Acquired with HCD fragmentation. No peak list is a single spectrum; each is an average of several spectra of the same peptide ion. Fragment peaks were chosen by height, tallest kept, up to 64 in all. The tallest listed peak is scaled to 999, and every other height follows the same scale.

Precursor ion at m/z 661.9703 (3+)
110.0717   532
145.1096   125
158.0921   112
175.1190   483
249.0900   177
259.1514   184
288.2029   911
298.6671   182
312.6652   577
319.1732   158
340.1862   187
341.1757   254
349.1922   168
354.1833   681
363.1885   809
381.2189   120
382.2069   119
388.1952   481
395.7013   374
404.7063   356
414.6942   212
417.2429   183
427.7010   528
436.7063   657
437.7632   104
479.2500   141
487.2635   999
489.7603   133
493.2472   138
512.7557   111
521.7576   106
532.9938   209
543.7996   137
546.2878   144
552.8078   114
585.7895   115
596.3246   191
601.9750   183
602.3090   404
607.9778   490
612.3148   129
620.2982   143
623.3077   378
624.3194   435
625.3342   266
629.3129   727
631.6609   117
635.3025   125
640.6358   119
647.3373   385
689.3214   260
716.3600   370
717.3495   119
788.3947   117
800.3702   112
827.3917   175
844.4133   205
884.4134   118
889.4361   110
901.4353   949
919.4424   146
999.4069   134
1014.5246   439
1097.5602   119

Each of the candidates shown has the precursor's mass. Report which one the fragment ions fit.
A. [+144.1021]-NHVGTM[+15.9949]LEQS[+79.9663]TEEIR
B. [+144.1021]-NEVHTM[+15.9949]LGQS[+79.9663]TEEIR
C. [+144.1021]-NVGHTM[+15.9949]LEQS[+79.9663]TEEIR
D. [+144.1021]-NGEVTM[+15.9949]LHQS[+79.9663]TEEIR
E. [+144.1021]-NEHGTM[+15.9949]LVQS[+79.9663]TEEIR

Chosen: B ([+144.1021]-NEVHTM[+15.9949]LGQS[+79.9663]TEEIR).

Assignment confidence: 95%
Fragment matches: 175.12 (y1), 288.20 (y2), 417.24 (y3), 546.29 (y4), 647.34 (y5), 999.41 (y8), 259.15 (b1), 388.20 (b2), 487.26 (b3), 624.32 (b4), 312.67 (b4(2+)), 363.19 (b5(2+)), 436.71 (b6(2+)), 493.25 (b7(2+)), 521.76 (b8(2+)), 585.79 (b9(2+)), 158.09 (y1-17), 716.36 (y6-98), 844.41 (y7-98), 901.44 (y8-98), 1014.52 (y9-98), 354.18 (b5-18(2+)), 427.70 (b6-18(2+)), 512.76 (b8-18(2+)), 620.30 (b10-98(2+)), 596.32 (a4), 629.31 (parent-98(3+)), 640.64 (parent-64(3+)), 249.09 (int. TM[+15.9949]), 110.07 (H immonium), 145.11 (tag ion)